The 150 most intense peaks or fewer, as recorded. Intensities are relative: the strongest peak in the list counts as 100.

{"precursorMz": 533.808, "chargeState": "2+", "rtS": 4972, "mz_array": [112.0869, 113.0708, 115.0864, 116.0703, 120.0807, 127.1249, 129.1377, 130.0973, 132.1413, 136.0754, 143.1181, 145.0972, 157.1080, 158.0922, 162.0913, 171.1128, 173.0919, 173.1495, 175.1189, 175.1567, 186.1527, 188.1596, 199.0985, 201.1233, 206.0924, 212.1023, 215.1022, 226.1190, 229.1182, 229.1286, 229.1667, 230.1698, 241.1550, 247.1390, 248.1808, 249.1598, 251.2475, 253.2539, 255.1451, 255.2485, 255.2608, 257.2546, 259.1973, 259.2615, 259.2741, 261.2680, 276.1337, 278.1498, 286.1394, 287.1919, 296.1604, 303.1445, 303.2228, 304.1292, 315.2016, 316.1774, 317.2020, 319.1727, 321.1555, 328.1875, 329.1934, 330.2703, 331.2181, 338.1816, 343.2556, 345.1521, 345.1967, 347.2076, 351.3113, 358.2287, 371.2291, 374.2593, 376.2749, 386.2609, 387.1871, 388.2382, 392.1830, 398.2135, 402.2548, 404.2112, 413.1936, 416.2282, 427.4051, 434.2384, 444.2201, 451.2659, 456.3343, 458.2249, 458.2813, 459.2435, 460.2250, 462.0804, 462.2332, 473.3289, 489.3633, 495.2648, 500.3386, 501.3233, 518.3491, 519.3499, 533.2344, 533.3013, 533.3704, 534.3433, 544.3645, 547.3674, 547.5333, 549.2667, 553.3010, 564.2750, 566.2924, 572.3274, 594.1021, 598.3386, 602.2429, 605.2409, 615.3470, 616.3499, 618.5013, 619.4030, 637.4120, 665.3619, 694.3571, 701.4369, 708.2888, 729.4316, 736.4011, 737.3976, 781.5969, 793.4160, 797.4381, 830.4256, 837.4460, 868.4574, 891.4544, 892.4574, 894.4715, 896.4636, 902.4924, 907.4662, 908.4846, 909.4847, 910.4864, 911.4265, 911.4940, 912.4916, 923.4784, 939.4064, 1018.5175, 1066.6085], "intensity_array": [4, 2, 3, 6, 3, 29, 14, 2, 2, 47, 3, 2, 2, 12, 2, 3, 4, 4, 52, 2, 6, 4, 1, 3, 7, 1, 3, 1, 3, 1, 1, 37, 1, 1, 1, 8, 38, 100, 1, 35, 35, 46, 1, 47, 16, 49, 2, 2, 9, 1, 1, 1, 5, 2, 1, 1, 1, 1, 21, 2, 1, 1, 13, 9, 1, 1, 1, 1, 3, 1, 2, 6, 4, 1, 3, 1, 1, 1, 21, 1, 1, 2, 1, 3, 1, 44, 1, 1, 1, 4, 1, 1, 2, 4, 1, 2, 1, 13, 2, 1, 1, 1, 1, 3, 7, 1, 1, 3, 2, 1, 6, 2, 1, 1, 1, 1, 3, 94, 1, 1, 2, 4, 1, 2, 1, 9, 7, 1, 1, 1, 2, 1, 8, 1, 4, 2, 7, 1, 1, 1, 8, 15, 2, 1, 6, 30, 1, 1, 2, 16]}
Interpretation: (+229.16)-TAVDLYR
Probability: 0.99
Modified residues: a TMT 6/10/11-plex tag on the N-terminus
Elemental formula: C45[13C]4H80N11[15N]O14
Calculated monoisotopic mass: 1065.6021 Da
Explained intensity: 44%
Bonds covered: 6 of 6
Source protein: 26S proteasome non-ATPase regulatory subunit 2 (MGAL_10B074769, A0A8B6HPY9)
Location: 235-241
Residues the ladder does not order: none
What each peak is: 112.0869 is imm. R-NH3, 127.1249 is reporter, 129.1377 is reporter, 136.0754 is imm. Y, 157.1080 is y1-H2O, 158.0922 is y1-NH3, 175.1189 is y1, 230.1698 is intact tag, 286.1394 is int(AVD), 303.2228 is a1, 321.1555 is y2-NH3, 328.1875 is int(VDL), 329.1934 is int(VDL) 13C, 331.2181 is b1, 338.1816 is y2, 374.2593 is a2, 392.1830 is int(DLY), 402.2548 is b2, 434.2384 is y3-NH3, 451.2659 is y3, 473.3289 is a3, 501.3233 is b3, 549.2667 is y4-NH3, 566.2924 is y4, 598.3386 is b4-H2O, 616.3499 is b4, 665.3619 is y5, 701.4369 is a5, 729.4316 is b5, 736.4011 is y6, 737.3976 is y6 13C, 1066.6085 is p

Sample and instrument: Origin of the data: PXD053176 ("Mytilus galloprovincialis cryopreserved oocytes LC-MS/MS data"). Sample species: Mytilus galloprovincialis. Sample details: material: oocytes; multiplexed conditions: seawater control, DMSO 1.5 M, ethylene glycol 1.5 M, each cryoprotectant with flash freezing or monitored slow freezing; fraction: 3. The proteins had been digested by trypsin. Data acquired on LTQ Orbitrap Elite.